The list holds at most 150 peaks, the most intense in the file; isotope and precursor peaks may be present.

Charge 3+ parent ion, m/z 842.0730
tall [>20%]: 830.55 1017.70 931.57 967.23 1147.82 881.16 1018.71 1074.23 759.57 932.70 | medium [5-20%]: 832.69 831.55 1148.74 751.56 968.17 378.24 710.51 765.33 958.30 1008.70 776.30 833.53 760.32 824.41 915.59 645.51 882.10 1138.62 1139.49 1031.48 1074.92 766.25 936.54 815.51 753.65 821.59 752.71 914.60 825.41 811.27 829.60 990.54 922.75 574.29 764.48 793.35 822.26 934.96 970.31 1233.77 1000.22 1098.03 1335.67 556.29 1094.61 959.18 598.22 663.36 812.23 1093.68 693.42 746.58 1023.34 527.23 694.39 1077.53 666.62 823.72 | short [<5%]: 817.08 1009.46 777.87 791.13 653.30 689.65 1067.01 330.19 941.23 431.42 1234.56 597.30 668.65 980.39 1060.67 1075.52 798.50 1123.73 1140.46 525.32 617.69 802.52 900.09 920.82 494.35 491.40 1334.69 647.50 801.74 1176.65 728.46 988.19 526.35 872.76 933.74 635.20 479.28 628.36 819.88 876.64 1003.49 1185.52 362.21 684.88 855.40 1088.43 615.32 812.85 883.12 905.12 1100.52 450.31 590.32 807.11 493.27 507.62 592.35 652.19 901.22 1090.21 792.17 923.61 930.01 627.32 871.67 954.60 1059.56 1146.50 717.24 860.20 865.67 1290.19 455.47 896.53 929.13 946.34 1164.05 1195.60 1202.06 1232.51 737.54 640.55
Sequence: TEFLTATTGTGLM[Oxidation]NSSFDAYKPR
Conf.: probable
Other candidates: none close
Molecular formula: C110H170N28O38S
Precursor mass error: +0.8 ppm
Explained intensity: 39%
Backbone bonds with an ion: 9 of 22
Observed mass: 2523.197 Da
Order taken from the database: T1-E2, G9-T10, G11-S16, F17-R23
Fragment annotation:
896.53 → y7
751.56 → y13^2
830.55 → y15^2 +GT
881.16 → y16^2 +T
931.57 → y17^2 +T
967.23 → y18^2 +A
1017.70 → y19^2 +T
1074.23 → y20^2 +L
1147.82 → y21^2 +F
378.24 → b3 +TEF
592.35 → b5 +LT
663.36 → b6 +A
764.48 → b7 +T
1008.70 → y19-H2O^2
1138.62 → y21-H2O^2

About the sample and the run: Species listed for the study: Bathymodiolus thermophilus and Bathymodiolus azoricus. Recorded for this sample: material: gill tissue. The enzyme used for digestion was trypsin. Fragment tolerance: 0.5 m/z.